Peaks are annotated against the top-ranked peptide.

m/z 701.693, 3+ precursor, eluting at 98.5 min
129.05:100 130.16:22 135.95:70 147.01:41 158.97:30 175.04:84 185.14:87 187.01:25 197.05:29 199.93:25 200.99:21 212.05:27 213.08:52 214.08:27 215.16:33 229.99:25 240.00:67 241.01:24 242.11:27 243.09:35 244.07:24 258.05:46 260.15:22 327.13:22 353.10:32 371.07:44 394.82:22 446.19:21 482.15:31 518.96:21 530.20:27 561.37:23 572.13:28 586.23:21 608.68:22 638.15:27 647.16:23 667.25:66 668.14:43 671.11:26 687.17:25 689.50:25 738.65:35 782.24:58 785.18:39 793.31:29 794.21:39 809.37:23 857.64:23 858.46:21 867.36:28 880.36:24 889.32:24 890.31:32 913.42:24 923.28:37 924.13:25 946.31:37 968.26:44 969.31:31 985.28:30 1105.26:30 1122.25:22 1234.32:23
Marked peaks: y1+ (175.04), y4+ (530.20), y5+ (667.25), y6+ (782.24), y7+ (968.26), y11++ (738.65), y13++ (867.36), y14++ (923.28), b2+ (258.05), b3+ (371.07), y9-H2O++ (608.68), y12-H2O++ (793.31), b2-H2O+ (240.00), b3-H2O+ (353.10), b4-H2O+ (482.15), a2+ (229.99), imm. W (158.97), y7+ 13C (969.31)
Peptide candidates:
1. EQLEQLKEHWDHLLER | 0.99
Chemical formula: C93H143N27O29 | Share of listed intensity explained: 34% | Bonds covered: 8 of 15 | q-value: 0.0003 | Source protein: Spectrin alpha chain, erythrocytic 1 (SPTA1, P02549) | Position in protein: 1580-1595 | Species: Homo sapiens | Measured neutral mass: 2102.057 Da | Order not fixed by the main ion series: E1-Q2, E4-Q5, L6-H9, L13-E15

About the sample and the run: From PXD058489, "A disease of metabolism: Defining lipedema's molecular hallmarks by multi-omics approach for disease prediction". Species sampled: Homo sapiens. Conditions of this sample: run type: fraction series; material: subcutaneous adipose tissue; fraction: gel slice 1. Proteins were subjected to digestion with trypsin. Acquired on Orbitrap Fusion Lumos. Fragment masses are of low resolution, good to about 0.5 m/z.